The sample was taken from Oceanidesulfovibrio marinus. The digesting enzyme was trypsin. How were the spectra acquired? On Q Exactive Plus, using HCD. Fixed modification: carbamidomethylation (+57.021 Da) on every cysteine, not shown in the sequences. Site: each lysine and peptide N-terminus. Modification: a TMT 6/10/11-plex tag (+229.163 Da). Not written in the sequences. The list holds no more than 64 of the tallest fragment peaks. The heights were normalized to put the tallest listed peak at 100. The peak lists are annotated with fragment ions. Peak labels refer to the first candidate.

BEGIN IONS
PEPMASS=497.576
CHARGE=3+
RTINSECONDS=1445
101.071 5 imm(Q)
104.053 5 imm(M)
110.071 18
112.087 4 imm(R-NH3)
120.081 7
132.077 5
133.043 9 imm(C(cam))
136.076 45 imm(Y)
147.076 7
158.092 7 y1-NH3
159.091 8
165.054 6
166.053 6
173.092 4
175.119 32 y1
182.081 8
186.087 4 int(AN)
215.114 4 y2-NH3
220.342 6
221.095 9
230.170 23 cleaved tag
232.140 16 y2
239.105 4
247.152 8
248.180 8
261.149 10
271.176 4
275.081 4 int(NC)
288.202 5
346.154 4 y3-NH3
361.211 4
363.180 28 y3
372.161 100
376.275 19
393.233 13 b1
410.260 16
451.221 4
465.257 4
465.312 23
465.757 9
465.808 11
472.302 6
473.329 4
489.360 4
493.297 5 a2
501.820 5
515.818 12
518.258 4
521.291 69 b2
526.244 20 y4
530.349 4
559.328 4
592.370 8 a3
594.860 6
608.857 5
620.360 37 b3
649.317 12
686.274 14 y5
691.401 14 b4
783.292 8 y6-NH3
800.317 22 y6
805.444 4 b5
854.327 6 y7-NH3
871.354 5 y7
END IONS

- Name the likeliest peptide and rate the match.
  1. YQVANCYMGR: 99%

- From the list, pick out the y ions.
  y1, y2, y3, y4, y5, y6 and y7.

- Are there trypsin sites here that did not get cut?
  No site was missed.

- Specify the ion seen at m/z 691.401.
  m/z 691.401 is due to b4, that is, the first 4 residues (YQVA), charge 1+.

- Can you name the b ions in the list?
  b1, b2, b3, b4 and b5.